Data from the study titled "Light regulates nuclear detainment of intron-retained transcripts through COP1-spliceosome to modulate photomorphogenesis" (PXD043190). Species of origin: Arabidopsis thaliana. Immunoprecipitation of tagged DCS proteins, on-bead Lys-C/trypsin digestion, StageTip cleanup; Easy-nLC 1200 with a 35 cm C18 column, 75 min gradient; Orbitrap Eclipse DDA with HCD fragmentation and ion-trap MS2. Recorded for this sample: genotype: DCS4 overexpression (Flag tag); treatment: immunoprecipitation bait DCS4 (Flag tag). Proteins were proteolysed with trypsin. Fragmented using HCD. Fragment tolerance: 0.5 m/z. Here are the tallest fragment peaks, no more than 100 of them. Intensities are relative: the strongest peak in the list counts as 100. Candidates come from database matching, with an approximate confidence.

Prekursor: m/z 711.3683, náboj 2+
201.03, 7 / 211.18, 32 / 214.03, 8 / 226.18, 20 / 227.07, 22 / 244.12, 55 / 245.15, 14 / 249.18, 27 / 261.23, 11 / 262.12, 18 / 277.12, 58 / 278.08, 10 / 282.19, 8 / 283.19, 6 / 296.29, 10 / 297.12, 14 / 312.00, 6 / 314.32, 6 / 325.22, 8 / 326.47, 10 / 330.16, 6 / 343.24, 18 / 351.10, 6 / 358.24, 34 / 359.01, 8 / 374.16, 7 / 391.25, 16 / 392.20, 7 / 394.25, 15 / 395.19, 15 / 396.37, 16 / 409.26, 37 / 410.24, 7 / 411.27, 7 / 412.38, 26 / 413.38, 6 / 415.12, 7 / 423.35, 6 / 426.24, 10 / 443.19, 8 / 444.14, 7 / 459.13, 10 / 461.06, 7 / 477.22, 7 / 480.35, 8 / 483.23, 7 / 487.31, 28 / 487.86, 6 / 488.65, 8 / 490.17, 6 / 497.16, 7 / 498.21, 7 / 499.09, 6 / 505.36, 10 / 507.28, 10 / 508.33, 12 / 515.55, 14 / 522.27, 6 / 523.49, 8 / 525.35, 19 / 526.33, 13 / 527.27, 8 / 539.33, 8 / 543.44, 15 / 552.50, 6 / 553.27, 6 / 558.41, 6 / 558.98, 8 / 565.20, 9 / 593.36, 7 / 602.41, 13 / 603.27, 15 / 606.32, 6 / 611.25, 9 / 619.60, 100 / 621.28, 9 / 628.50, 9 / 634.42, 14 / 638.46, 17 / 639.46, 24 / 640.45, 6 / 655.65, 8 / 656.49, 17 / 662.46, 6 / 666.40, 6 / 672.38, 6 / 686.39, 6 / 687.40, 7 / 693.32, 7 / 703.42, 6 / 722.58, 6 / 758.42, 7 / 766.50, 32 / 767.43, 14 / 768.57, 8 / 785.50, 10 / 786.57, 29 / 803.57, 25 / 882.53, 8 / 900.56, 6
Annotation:
| m/z | ion |
|---|---|
| 262.12 | y2 +EN |
| 409.26 | y3 +F |
| 522.27 | y4 +I |
| 619.60 | y5 +P |
| 766.50 | y6 +F |
| 244.12 | b2 +EN |
| 343.24 | b3 +V |
| 543.44 | b5 +SL |
| 656.49 | b6 +L |
| 803.57 | b7 +F |
| 900.56 | b8 +P |
| 391.25 | y3-H2O |
| 505.36 | y4-NH3 |
| 602.41 | y5-NH3 |
| 226.18 | b2-H2O |
| 325.22 | b3-H2O |
| 412.38 | b4-H2O |
| 525.35 | b5-H2O |
| 638.46 | b6-H2O |
| 639.46 | b6-NH3 |
| 785.50 | b7-H2O |
| 786.57 | b7-NH3 |
| 882.53 | b8-H2O |
| 628.50 | a6 |
| 410.24 | y3 iso1 |
| 640.45 | b6-NH3 iso1 |
| 767.43 | y6 iso1 |
First choice: ENVSLLFPIFEN
Est. probability: 99%
Modifications: none; Formula: C67H100N14O20; Theoretical neutral mass: 1420.7238 Da; Matched intensity: 43%; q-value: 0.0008; Observed mass: 1420.722 Da; Residues whose order the peaks leave open: E1-N2, S4-L5, E11-N12